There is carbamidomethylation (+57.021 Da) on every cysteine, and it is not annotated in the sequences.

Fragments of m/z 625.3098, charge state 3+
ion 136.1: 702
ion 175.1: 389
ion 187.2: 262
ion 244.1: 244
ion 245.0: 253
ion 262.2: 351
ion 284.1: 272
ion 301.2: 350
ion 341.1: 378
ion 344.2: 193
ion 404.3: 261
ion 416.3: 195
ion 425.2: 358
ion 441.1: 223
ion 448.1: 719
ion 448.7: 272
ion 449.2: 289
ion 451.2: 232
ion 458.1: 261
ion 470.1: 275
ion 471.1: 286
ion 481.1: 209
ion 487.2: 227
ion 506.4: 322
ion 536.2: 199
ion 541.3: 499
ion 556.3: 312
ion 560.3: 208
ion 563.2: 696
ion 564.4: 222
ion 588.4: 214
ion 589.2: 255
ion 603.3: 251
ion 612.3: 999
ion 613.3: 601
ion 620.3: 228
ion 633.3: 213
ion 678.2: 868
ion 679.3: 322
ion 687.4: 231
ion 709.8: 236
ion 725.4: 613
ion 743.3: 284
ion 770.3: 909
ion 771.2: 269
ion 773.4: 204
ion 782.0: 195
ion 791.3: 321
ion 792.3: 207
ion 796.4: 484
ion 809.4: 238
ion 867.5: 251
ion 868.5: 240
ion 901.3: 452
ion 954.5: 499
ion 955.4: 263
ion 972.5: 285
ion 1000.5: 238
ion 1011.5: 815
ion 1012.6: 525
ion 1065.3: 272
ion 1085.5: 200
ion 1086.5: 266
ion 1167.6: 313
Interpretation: SAFSNEAGVGSAAIAHSAAR
Posterior probability: 0.99
Modified residues: none
Formula: C78H124N26O28
Monoisotopic mass: 1872.9078 Da
Share of listed intensity explained: 29%
Source protein: Amino acid carrier protein (Tery_4787, Q10VI6)
Location: 314-333
Protein's organism: Trichodesmium erythraeum
Residues whose order the peaks leave open: S1-E6, G8-V9, S17-A19
Peaks accounted for: 612.3: y6 | 1011.5: y11 | 725.4: y7 | 1012.6: y11 13C | 954.5: y10 | 541.3: y5 | 796.4: y8 | 175.1: y1 | 506.4: y11^2 | 1167.6: y13 | 955.4: y10 13C | 404.3: y4 | 867.5: y9 | 620.3: y14^2

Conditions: The sample under study is from Trichodesmium erythraeum IMS101. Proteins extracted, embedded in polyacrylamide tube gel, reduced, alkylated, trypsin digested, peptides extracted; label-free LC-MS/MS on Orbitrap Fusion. Recorded for this sample: strain: IMS101. For digestion, trypsin was used. Instrument for these spectra: Orbitrap Fusion. Fragment tolerance: 0.5 m/z.